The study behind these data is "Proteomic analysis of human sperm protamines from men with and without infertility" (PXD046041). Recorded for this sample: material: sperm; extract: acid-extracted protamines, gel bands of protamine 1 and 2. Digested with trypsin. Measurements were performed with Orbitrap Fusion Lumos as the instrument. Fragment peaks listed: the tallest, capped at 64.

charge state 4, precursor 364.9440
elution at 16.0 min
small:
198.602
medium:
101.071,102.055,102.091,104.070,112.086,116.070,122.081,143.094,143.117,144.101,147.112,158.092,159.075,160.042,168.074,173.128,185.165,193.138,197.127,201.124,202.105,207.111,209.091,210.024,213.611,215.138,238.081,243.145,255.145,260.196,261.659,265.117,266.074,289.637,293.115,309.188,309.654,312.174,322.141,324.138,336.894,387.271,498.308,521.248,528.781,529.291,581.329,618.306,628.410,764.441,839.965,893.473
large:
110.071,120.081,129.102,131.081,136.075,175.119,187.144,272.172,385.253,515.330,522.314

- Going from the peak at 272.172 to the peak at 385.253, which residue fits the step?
  The interval measures 113.081 and matches leucine or isoleucine (L/I), residue mass 113.084.

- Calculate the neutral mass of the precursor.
  1455.747 Da, from (m/z − 1.00728) × 4.

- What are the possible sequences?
  SANKYEEIHLPR
Posterior probability: 99%

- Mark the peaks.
  102.055 = immonium E, 110.071 = immonium H, 112.086 = immonium R-NH3, 131.081 = a2, 136.075 = immonium Y, 158.092 = y1-NH3, 159.075 = b2, 175.119 = y1, 255.145 = y2-NH3, 261.659 = y4++, 272.172 = y2, 385.253 = y3, 522.314 = y4, 528.781 = y8++, 764.441 = y6, 893.473 = y7